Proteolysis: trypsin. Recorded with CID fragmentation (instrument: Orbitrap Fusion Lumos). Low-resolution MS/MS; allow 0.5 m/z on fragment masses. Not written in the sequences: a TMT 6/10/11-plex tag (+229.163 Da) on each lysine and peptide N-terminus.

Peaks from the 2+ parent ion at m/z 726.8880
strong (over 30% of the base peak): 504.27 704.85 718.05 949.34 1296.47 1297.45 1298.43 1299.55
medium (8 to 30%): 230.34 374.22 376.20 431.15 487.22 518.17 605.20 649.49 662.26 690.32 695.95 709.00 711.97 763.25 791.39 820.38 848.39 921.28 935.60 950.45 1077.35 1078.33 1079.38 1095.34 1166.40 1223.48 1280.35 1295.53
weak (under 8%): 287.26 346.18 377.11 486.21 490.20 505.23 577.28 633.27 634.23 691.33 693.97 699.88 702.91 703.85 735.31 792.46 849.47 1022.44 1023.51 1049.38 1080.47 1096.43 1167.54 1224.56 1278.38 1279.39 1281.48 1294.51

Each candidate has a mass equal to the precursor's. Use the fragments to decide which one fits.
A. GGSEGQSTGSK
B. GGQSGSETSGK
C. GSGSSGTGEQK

GSGSSGTGEQK, option C. Counting the matched b and y ions gives 6 for A, 5 for B and 20 for C.

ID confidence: 0.99
Fragment ions: b(1) 287.26 | a(2) 346.18 | b(2) 374.22 | y(1) 376.20 | y(1) isotope 377.11 | b(3) 431.15 | y(2)-H2O 486.21 | y(2)-NH3 487.22 | a(4) 490.20 | y(2) 504.27 | y(2) isotope 505.23 | b(4) 518.17 | a(5) 577.28 | b(5) 605.20 | y(3) 633.27 | b(6) 662.26 | y(4) 690.32 | y(4) isotope 691.33 | parent-H2O++ 718.05 | a(7) 735.31 | b(7) 763.25 | y(5) 791.39 | y(5) isotope 792.46 | b(8) 820.38 | y(6) 848.39 | y(6) isotope 849.47 | y(7) 935.60 | b(9) 949.34 | b(9) isotope 950.45 | y(8) 1022.44 | y(8) isotope 1023.51 | a(10) 1049.38 | b(10) 1077.35 | b(10) isotope 1078.33 | y(9) 1079.38 | y(9) isotope 1080.47 | y(10) 1166.40 | y(10) isotope 1167.54